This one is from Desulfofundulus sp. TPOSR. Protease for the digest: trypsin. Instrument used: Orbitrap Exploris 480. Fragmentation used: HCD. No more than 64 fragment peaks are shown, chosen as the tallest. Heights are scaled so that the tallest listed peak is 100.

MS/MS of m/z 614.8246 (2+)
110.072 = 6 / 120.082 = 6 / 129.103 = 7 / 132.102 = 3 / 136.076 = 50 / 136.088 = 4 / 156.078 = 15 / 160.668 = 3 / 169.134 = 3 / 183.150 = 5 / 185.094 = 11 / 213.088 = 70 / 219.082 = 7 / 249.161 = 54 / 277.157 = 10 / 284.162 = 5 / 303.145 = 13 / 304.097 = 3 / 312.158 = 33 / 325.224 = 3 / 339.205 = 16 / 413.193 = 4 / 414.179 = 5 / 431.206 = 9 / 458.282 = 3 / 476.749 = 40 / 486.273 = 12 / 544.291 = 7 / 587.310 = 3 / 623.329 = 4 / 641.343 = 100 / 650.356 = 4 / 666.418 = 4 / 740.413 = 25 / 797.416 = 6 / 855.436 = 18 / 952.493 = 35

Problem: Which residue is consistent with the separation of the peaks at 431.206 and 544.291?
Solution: A gap of 113.085 fits leucine or isoleucine (L/I), residue mass 113.084.

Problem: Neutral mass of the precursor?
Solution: 1227.635 Da, the result of (m/z minus 1.00728) times 2.

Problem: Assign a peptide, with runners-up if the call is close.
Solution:
* YLPDVPIQFH - 99%

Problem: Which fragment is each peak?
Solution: 641.343 y5 | 213.088 PD internal | 249.161 a2 | 136.076 immonium Y | 476.749 y8++ | 952.493 y8 | 312.158 PDV internal | 740.413 y6 | 855.436 y7 | 339.205 PIQ internal | 156.078 y1 | 303.145 y2 | 486.273 PIQF internal | 185.094 PD-CO internal | 277.157 b2 | 431.206 y3 | 544.291 y4 | 110.072 immonium H | 120.082 immonium F | 414.179 y3-NH3 | 650.356 PDVPIQ internal | 413.193 y3-H2O